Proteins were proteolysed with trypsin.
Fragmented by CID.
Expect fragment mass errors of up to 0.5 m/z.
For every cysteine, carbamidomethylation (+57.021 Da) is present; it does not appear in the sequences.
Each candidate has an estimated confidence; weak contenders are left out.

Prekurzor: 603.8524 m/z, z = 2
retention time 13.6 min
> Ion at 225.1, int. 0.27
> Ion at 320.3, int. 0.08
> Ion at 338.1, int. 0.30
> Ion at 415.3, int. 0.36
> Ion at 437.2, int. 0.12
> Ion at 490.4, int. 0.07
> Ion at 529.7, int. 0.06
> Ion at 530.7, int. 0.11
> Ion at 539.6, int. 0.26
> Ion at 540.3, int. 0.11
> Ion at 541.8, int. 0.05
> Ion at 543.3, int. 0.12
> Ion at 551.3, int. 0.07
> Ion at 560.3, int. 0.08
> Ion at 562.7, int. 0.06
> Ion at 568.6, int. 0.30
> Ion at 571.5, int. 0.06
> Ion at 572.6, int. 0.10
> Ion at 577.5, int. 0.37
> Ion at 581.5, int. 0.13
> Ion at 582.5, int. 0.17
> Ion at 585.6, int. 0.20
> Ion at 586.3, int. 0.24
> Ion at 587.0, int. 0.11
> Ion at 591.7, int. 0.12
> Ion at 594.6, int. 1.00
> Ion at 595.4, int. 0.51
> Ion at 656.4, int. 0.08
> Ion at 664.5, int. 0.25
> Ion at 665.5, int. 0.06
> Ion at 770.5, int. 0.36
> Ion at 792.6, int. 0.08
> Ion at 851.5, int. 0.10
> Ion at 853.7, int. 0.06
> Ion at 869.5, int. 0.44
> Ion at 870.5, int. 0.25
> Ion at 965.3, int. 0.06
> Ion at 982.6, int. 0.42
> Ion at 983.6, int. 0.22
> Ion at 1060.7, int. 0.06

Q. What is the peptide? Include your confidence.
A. SHLVNIKGPNK (prob. 0.99)

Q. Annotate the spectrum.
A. 225.1 -> b2; 320.3 -> b3-H2O; 338.1 -> b3; 415.3 -> y4; 437.2 -> b4; 530.7 -> b10++; 543.3 -> y5; 551.3 -> b5; 560.3 -> y10++; 594.6 -> parent-H2O++; 656.4 -> y6; 664.5 -> b6; 665.5 -> b6 isotope; 770.5 -> y7; 792.6 -> b7; 869.5 -> y8; 870.5 -> y8 isotope; 982.6 -> y9; 983.6 -> y9 isotope; 1060.7 -> b10